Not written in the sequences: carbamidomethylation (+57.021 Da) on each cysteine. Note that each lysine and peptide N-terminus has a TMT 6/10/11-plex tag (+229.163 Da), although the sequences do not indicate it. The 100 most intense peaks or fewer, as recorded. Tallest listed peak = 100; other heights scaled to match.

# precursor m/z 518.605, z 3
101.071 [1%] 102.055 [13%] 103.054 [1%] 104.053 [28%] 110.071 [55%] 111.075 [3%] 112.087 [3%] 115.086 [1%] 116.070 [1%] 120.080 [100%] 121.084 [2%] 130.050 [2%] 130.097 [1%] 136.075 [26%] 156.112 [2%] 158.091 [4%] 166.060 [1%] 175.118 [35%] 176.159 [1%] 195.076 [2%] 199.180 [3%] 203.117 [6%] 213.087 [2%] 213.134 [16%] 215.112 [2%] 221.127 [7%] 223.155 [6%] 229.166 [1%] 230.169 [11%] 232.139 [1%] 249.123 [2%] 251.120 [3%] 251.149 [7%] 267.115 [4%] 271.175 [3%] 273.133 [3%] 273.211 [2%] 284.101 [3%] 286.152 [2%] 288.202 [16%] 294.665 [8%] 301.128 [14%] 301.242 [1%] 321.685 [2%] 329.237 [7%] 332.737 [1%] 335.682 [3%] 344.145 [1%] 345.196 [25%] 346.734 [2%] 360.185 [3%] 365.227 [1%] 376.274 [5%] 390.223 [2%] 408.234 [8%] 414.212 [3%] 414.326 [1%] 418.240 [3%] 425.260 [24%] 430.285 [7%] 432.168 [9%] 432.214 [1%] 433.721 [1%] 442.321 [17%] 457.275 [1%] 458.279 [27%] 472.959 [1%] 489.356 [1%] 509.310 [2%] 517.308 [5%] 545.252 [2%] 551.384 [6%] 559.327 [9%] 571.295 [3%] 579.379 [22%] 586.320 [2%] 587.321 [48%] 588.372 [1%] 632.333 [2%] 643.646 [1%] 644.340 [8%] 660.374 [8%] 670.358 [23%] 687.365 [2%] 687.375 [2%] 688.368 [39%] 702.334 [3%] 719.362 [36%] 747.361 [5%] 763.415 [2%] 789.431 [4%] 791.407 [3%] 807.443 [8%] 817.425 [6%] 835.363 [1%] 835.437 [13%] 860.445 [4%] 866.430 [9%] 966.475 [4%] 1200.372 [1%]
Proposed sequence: DLETFMYHLR (confidence 99%)
Modifications: only the fixed ones; Calculated monoisotopic mass: 1552.7911 Da; Share of listed intensity explained: 81%; Bond coverage: 9 of 9; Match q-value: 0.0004; From protein: Solute carrier family 12 member 9 (NEMVEDRAFT_v1g246035, A7SLI2); Observed mass: 1552.793 Da; Stretches of unproven order: none
Fragment ions:
102.055 → Imm-E
104.053 → Imm-M
110.071 → Imm-H
111.075 → Imm-H isotope
112.087 → Imm-R-NH3
120.080 → Imm-F
121.084 → Imm-F isotope
136.075 → Imm-Y
158.091 → y1-NH3
175.118 → y1
213.134 → y3++
221.127 → TF-CO internal
223.155 → HL-CO internal
230.169 → tag ion
249.123 → TF internal
251.149 → HL internal
271.175 → y2-NH3
273.133 → YH-CO internal
286.152 → y4-NH3++
288.202 → y2
294.665 → y4++
301.128 → YH internal
345.196 → b1
360.185 → y5++
408.234 → y3-NH3
414.212 → YHL internal
425.260 → y3
430.285 → a2
432.168 → MYH internal
433.721 → y6++
458.279 → b2
545.252 → MYHL internal
559.327 → a3
571.295 → y4-NH3
587.321 → b3
660.374 → a4
670.358 → b4-H2O
688.368 → b4
702.334 → y5-NH3
719.362 → y5
807.443 → a5
817.425 → b5-H2O
835.437 → b5
866.430 → y6
966.475 → b6

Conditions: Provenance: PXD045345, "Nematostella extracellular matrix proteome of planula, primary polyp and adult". The origin of the sample is Nematostella vectensis. The peptides result from digestion with trypsin. Instrument of acquisition: Q Exactive.